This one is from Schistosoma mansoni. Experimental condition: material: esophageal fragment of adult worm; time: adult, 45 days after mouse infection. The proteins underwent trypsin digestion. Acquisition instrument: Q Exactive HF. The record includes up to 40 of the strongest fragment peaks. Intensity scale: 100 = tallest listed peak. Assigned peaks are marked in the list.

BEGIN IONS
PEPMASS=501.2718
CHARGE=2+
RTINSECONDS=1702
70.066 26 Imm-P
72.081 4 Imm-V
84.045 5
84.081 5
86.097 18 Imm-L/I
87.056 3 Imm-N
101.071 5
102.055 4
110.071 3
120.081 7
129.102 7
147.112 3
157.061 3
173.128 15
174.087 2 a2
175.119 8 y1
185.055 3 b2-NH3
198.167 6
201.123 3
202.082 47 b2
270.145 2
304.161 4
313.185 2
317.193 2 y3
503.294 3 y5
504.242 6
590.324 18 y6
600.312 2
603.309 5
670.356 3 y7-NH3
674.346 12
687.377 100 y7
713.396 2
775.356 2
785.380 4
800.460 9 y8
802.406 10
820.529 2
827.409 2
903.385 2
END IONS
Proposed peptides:
  SNLPSSVAAR [0.99]
Modified residues: none
Molecular formula: C41H72N14O15
Monoisotopic mass: 1000.5302 Da
Intensity explained: 67%
Measured neutral mass: 1000.529 Da
Order not shown by the fragments: S1-N2, S6-V7
Looks chimeric with: SIQAVAEER, charge 2, m/z 501.76; its peaks: b2 201.123 | y2 304.161 | y4 504.242 | y5 603.309 | y6 674.346 | y7 802.406